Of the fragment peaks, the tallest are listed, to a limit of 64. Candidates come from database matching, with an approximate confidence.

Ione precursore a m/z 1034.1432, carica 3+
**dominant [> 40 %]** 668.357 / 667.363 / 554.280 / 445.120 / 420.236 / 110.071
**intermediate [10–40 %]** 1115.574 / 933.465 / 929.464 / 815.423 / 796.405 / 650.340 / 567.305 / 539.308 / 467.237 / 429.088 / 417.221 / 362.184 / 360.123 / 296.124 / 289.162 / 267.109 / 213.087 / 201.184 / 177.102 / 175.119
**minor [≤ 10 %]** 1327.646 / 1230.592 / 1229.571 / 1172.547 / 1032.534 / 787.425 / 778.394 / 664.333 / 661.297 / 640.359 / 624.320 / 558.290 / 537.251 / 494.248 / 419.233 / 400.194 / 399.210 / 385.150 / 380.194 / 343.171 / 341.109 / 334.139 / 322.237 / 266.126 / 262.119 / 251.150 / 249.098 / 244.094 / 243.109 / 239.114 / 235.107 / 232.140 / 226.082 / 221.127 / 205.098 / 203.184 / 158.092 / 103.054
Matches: {"[iTRAQ8plex]-DFTFNQDGFADFPDM[Oxidation]VHELHQGGR": 0.99}
Mods: an iTRAQ 8-plex tag on the N-terminus and oxidation on M15
Measured neutral mass: 3099.408 Da
Identified fragments:
m/z 420.24: b1
m/z 667.36: y6
m/z 554.28: y5
m/z 668.36: b3
m/z 110.07: imm(H)
m/z 796.41: y7
m/z 567.31: b2
m/z 933.47: y8
m/z 650.34: b3-H2O
m/z 417.22: y4
m/z 289.16: y3
m/z 213.09: PD internal
m/z 539.31: a2
m/z 360.12: PDM[Oxidation] internal
m/z 815.42: b4
m/z 929.46: b5
m/z 175.12: y1
m/z 467.24: y8^2
m/z 362.18: HEL-H2O internal
m/z 177.10: GF-CO internal
m/z 267.11: HE internal
m/z 1115.57: y10-CH4SO
m/z 787.43: a4
m/z 1327.65: y12-CH4SO
m/z 266.13: HQ internal
m/z 243.11: NQ internal
m/z 158.09: y1-NH3
m/z 249.10: HE-H2O internal
m/z 399.21: y4-H2O
m/z 1172.55: b7
m/z 400.19: y4-NH3
m/z 262.12: FN internal
m/z 640.36: a3
m/z 1032.53: y9
m/z 380.19: HEL internal
m/z 1230.59: y11-CH4SO
m/z 1229.57: b8
m/z 251.15: LH internal
m/z 537.25: y5-NH3
m/z 334.14: FAD internal
m/z 205.10: GF internal
m/z 244.09: QD internal
m/z 239.11: HE-CO internal
m/z 778.39: y7-H2O
m/z 232.14: y2

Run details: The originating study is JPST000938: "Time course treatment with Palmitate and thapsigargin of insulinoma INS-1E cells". The sample was taken from Rattus rattus. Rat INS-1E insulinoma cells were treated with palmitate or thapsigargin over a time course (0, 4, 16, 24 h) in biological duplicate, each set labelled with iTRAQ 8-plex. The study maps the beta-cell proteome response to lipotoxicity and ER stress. Recorded for this sample: material: INS-1E insulinoma cells; strain: INS-1E. Proteolysis: trypsin. Spectra were recorded on LTQ Orbitrap Velos using HCD fragmentation.